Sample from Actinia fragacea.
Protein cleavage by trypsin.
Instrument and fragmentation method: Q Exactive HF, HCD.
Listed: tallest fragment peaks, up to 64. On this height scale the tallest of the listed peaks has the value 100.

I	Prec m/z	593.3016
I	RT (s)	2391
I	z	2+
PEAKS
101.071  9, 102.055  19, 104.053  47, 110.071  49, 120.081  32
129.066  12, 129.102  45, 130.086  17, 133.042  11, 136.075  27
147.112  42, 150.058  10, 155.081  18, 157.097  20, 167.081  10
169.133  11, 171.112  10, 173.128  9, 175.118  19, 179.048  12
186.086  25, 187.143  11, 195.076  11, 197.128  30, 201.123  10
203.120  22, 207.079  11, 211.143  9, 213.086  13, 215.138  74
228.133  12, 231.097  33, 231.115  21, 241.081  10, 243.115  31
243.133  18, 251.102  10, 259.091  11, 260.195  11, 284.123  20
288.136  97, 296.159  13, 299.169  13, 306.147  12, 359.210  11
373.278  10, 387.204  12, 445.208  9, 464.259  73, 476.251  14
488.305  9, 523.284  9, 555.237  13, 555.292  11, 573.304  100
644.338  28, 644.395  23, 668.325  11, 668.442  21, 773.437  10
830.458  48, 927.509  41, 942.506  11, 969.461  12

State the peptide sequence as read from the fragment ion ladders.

The neutral mass calculated from the precursor m/z 593.3016 and charge 2+ is 1184.589 Da.

y-ion series, C-terminus onward, starting at 19.018 (water plus a proton):
y1 147.112: +128.094 = K
y2 260.195: +113.083 = L/I
y3 373.278: +113.083 = L/I
y4 488.305: +115.027 = D
y(n) 644.395: +156.090 = a mass that would fit R, or G + V
y(n) 773.437: +129.042 = E
y(n) 830.458: +57.021 = G
y(n) 927.509: +97.051 = P
End of the y ladder to MH+: 258.09 = a mass that would fit E + E

Together the steps give [258.09 Da]PGE[156.090 Da]DLLK, with each open stretch written as its mass. Each L may be isoleucine.

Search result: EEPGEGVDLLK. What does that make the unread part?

- EE: calculated 258.085, observed 258.09
- GV: calculated 156.090, observed 156.090
The whole peptide comes to 1184.592 Da, against 1184.589 measured.

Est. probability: 99%
Identified fragments:
- a1, 102.055
- y1-H2O, 129.102
- y1-NH3, 130.086
- y1, 147.112
- a2, 231.097
- b2-H2O, 241.081
- b2, 259.091
- y2, 260.195
- EPG internal, 284.123
- y3, 373.278
- y9^2+, 464.259
- y4, 488.305
- PGEGVD internal, 555.237
- y6, 644.395
- y7, 773.437
- y8, 830.458
- y9, 927.509